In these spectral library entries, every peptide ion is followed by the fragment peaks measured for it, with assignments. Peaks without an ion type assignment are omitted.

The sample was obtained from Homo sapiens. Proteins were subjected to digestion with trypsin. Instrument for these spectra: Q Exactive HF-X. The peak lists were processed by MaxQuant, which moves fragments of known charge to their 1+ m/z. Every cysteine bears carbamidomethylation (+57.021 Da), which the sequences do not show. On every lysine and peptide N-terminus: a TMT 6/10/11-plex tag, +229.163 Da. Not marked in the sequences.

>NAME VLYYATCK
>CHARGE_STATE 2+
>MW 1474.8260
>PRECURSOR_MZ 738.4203
136.076, 97 <immonium Y>
230.170, 999 <intact tag>
301.243, 201 <a1>
329.239, 311 <b1>
376.276, 193 <y1>
442.323, 213 <b2>
536.306, 75 <y2>
605.386, 168 <b3>
637.353, 97 <y3>
708.393, 180 <y4>
768.449, 73 <b4>
871.455, 92 <y5>
1034.516, 104 <y6>
1147.603, 75 <y7>
1475.830, 340 <precursor>
//
Est. probability: 99%

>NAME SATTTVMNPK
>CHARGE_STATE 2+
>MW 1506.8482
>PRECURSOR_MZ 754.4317
230.170, 757 <intact tag>
317.203, 224 <b1>
376.276, 160 <y1>
388.239, 117 <b2>
473.328, 647 <y2>
489.289, 101 <b3>
587.371, 141 <y3>
691.382, 217 <b5>
718.411, 146 <y4>
790.451, 218 <b6>
921.492, 172 <b7>
1035.534, 194 <b8>
1507.854, 999 <precursor>
//
Est. probability: 99%

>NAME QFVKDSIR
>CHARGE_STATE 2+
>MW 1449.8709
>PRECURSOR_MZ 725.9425
101.071, 67 <immonium Q>
158.093, 60 <y1-NH3>
175.119, 693 <y1>
230.170, 999 <intact tag>
288.204, 77 <y2>
330.234, 147 <a1>
358.228, 281 <b1>
375.235, 956 <y3>
490.264, 60 <y4>
505.299, 114 <b2>
582.346, 107 <b6^2+>
604.367, 153 <b3>
638.889, 65 <b7^2+>
716.939, 98 <precursor-H2O^2+>
1076.654, 799 <b5>
1093.657, 213 <y7>
1163.687, 60 <b6>
//
Est. probability: 99%

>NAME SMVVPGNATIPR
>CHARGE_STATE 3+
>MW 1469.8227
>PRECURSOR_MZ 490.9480
155.081, 156 <int(PG)>
175.119, 198 <y1>
197.128, 67 <int(VP)>
230.170, 509 <intact tag>
255.145, 212 <y2-NH3>
269.124, 190 <int(PGN)>
272.172, 184 <y2>
317.202, 176 <b1>
385.256, 90 <y3>
420.248, 110 <a2>
448.242, 783 <b2>
486.303, 242 <y4>
519.316, 281 <a3>
547.311, 999 <b3>
557.340, 168 <y5>
646.380, 298 <b4>
671.383, 154 <y6>
711.378, 93 <y7-NH3>
728.404, 345 <y7>
825.457, 413 <y8>
//
Est. probability: 99%